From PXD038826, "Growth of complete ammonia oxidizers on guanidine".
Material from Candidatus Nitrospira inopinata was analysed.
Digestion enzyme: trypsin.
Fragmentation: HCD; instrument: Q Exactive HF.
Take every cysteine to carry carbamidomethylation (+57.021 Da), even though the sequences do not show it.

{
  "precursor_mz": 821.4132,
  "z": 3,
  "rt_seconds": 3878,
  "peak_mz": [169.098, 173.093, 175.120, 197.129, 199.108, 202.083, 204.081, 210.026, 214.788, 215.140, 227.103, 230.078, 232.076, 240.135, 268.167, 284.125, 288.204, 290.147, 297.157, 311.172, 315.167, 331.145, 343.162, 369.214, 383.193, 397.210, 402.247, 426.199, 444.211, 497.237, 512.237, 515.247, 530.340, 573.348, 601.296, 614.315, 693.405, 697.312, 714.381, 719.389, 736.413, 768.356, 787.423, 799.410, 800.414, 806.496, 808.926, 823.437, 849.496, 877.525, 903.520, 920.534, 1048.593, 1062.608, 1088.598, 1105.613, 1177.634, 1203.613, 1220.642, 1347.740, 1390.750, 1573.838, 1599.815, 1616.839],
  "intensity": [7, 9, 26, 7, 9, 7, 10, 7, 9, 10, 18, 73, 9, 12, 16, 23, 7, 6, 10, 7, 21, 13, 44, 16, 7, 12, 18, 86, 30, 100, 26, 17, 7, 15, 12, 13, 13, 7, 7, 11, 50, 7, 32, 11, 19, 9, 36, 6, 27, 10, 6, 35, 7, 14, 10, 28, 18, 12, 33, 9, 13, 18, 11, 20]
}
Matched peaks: y_1 (175.120); y_2 (288.204); y_3 (402.247); y_4 (530.340); y_5 (693.405); y_6 (806.496); y_7 (877.525); y_9 (1062.608); y_10 (1177.634); y_12 (1347.740); y_14 (1573.838); y_14²⁺ (787.423)
Candidate sequences:
* SDALTAVCAPEGIDGQAIYKNLR: fairly high
Molecular formula: C105H172N30O36S; Matched intensity: 15%; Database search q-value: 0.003; From protein: Soluble hydrogenase, small subunit (NITINOP_2642, A0A0S4KWQ8); Protein positions: 292-314; Taxon: Candidatus Nitrospira; Precursor neutral mass: 2461.218 Da; Residues whose order the peaks leave open: S1-A9, P10-E11, G12-I13, G15-Q16